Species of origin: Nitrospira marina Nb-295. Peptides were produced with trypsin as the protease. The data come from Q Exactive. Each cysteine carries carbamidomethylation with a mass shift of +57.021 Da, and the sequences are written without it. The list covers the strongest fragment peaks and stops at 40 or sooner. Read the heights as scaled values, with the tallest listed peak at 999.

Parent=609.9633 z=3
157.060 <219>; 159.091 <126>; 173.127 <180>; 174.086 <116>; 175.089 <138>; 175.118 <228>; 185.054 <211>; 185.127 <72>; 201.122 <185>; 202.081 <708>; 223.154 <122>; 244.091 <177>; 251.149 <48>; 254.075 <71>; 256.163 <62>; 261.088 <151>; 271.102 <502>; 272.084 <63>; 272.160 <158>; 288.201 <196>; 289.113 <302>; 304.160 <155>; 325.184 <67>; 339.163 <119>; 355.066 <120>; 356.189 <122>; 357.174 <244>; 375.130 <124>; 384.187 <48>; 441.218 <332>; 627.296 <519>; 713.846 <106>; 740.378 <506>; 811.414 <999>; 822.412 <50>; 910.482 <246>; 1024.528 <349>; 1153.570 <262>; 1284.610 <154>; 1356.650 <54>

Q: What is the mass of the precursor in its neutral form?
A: 1826.868 Da, i.e. (m/z − 1.00728) × 3.

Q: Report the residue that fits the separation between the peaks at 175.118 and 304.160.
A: The observed gap, 129.042, agrees with the residue mass of glutamate (E), 129.043.

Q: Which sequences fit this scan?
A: SNSLAAMENVALWHER
ID confidence: almost certain, 99%

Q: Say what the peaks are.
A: Imm-W (159.091), internal-SL-CO (173.127), a2 (174.086), y1 (175.118), b2-NH3 (185.054), internal-LA (185.127), internal-SL (201.122), b2 (202.081), internal-EN (244.091), internal-LAA (256.163), internal-ME (261.088), b3-H2O (271.102), b3-NH3 (272.084), internal-SLA (272.160), b3 (289.113), y2 (304.160), internal-MEN (375.130), b4-H2O (384.187), y3 (441.218), y4 (627.296), y12²⁺ (713.846), y5 (740.378), y6 (811.414), y7 (910.482), y8 (1024.528), y9 (1153.570), y10 (1284.610)

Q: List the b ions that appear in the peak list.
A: b2 and b3.